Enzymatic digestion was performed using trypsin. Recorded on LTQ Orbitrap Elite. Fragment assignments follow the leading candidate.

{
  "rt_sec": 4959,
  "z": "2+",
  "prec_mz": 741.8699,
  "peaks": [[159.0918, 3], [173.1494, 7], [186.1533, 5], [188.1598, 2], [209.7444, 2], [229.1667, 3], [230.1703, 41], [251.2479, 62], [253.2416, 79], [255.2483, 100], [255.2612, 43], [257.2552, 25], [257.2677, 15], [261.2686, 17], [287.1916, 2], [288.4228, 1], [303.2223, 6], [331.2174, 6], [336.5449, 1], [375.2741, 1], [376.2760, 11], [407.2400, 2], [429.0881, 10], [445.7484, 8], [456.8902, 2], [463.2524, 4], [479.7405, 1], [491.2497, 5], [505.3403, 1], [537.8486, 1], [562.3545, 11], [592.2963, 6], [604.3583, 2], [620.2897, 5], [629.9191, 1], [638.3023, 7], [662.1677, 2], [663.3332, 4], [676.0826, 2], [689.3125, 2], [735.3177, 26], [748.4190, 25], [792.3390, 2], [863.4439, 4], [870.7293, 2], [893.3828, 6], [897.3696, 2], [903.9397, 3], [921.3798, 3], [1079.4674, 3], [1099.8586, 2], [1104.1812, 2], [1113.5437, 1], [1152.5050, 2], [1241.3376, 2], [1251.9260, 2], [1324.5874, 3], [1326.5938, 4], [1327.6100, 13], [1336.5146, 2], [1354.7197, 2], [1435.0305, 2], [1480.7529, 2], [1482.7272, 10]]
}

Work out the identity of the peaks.
mz,ion
376.2760,y1
562.3545,y2
748.4190,y4
863.4439,y5
331.2174,b1
491.2497,b2
620.2897,b3
735.3177,b4
792.3390,b5
921.3798,b6
303.2223,a1
463.2524,a2
592.2963,a3
893.3828,a6
1482.7272,precursor
159.0918,imm(W)
230.1703,whole tag

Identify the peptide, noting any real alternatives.
(tmt)-TC(cam)EN(deam)GEWK(tmt) 99%

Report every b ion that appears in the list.
b1, b2, b3, b4, b5 and b6.

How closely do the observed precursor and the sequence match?
Calculation gives m/z 741.8686, hence an error of +1.8 ppm.

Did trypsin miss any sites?
No.